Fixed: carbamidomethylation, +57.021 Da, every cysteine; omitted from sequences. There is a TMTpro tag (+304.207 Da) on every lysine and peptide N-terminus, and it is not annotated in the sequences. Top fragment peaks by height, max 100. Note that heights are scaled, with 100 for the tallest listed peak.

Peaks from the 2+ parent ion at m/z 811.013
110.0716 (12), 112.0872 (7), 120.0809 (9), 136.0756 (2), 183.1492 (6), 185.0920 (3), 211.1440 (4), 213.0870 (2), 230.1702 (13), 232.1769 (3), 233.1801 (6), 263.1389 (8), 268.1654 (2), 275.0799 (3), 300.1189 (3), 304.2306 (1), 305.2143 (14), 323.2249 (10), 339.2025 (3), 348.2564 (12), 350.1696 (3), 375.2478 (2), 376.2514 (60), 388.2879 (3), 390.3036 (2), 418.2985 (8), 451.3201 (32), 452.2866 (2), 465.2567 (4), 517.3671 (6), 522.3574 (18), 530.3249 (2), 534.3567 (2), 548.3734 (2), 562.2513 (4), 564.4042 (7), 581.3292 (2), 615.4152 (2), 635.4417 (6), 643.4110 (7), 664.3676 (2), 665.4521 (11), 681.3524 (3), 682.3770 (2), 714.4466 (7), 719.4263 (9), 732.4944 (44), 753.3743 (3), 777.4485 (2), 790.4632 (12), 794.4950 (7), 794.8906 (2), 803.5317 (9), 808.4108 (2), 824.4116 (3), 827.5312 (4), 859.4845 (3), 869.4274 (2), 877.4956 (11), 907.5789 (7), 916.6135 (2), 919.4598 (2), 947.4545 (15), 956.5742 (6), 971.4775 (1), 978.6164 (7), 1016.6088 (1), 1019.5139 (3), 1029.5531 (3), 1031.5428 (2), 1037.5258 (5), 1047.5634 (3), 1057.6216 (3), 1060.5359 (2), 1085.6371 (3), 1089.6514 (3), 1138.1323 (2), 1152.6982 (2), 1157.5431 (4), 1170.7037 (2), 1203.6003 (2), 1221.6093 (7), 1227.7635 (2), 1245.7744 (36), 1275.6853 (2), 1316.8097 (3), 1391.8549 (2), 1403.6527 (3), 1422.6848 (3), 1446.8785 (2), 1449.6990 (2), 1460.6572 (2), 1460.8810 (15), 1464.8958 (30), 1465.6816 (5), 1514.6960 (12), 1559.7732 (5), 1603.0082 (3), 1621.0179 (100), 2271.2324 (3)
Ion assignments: y1 +K 451.3201; y2 +L 564.4042; y3 +T 665.4521; y4 +E 794.4950; y5 +L 907.5789; y6 +A 978.6164; y9 +PGL 1245.7744; b1 +A 376.2514; b3 +PG 530.3249; b4 +L 643.4110; b5 +A 714.4466; b6 +L 827.5312; b7 +E 956.5742; b8 +T 1057.6216; b9 +L 1170.7037; y9-H2O 1227.7635; b9-H2O 1152.6982; a1 348.2564; a4 615.4152; precursor 1621.0179; internal PGL 268.1654; internal PGLA 339.2025; internal PGLAL 452.2866; internal PGLALE 581.3292; intact tag 305.2143
ID: APGLALETLK
Reliability: secure, 99%
Modifications: only the fixed ones
Elemental formula: C62[13C]14H131N13[15N]4O20
Monoisotopic mass: 1620.0107 Da
Share of listed intensity explained: 45%
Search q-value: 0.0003
Taxon: Python bivittatus
Precursor neutral mass: 1620.011 Da
Order not shown by the fragments: P2-G3

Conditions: Organism(s): Python bivittatus. Recorded for this sample: material: heart ventricle tissue; mixed: pooled feeding timepoints (TMT multiplex). Protease for the digest: trypsin. The measurements were made on Q Exactive HF-X. Fragments with a clear isotope pattern were recalculated as singly charged ions.